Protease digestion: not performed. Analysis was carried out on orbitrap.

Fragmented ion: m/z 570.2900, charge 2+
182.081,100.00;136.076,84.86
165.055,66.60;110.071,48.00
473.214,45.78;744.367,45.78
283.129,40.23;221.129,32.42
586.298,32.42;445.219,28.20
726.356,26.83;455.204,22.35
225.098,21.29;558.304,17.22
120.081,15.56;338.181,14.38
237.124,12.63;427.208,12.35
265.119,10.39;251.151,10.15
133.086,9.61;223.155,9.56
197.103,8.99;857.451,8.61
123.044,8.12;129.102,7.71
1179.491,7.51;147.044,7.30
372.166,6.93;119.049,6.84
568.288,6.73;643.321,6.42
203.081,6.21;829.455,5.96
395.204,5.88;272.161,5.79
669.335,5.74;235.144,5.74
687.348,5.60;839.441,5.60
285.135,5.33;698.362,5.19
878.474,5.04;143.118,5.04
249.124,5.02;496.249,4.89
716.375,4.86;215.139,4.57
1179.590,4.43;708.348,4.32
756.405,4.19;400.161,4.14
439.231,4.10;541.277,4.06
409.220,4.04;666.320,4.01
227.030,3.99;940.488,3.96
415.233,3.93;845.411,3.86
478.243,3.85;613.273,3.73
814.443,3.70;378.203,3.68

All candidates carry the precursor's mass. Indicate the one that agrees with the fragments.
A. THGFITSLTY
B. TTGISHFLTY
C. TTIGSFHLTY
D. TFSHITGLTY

D: TFSHITGLTY.

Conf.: 99%
Identified fragments:
y1 182.08
immonium Y 136.08
immonium H 110.07
b4 473.21
b7 744.37
y2 283.13
a2 221.13
b5 586.30
a4 445.22
b7-18 726.36
b4-18 455.20
int(SH) 225.10
a5 558.30
immonium F 120.08
int(SHI) 338.18
y2-18 265.12
int(HI) 251.15
int(HI-28) 223.16
int(SH-28) 197.10
b8 857.45
int(FSH) 372.17
b5-18 568.29
a8 829.46
int(ITG) 272.16
b6-18 669.34
b6 687.35
b8-18 839.44
b2 249.12
a7 716.38
int(IT) 215.14
int(SHIT) 439.23
int(HITG) 409.22
b9-18 940.49
y3-18 378.20